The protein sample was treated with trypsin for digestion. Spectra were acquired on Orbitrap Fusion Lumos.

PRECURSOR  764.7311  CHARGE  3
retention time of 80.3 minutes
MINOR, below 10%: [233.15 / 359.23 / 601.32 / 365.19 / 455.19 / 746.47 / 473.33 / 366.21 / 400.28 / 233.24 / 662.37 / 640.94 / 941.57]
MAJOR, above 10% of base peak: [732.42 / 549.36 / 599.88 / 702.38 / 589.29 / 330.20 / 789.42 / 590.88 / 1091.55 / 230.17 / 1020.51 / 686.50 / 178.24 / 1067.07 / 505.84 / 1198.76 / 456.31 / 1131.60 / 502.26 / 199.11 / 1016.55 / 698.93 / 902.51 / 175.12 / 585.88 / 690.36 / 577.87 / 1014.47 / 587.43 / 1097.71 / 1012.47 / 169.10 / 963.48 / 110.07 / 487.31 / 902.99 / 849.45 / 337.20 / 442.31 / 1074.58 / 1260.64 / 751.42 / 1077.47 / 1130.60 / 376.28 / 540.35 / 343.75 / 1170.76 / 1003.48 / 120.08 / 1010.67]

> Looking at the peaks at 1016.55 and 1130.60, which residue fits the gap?
A gap of 114.05 fits asparagine (N), residue mass 114.04.

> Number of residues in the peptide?
Peptide length = 22 residues.

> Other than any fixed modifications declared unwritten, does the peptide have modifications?
Nope.

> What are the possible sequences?
VAGHPDIVINNAAGNFISPTER (secure)

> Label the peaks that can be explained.
y6 (702.38), y5 (589.29), b8 (789.42), y10 (1091.55), y9 (1020.51), y4 (502.26), b10 (1016.55), b9 (902.51), y1 (175.12), b7 (690.36), y8 (963.48), imm(H) (110.07), y7 (849.45), a4 (337.20), b11 (1130.60), y9-NH3 (1003.48), imm(F) (120.08), b12++ (601.32), b4 (365.19)

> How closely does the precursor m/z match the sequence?
With a calculated m/z of 764.7292, the error comes to +2.5 ppm.

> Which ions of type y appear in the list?
y1, y4, y5, y6, y7, y8, y9 and y10.

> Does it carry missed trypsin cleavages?
Missed sites: 0.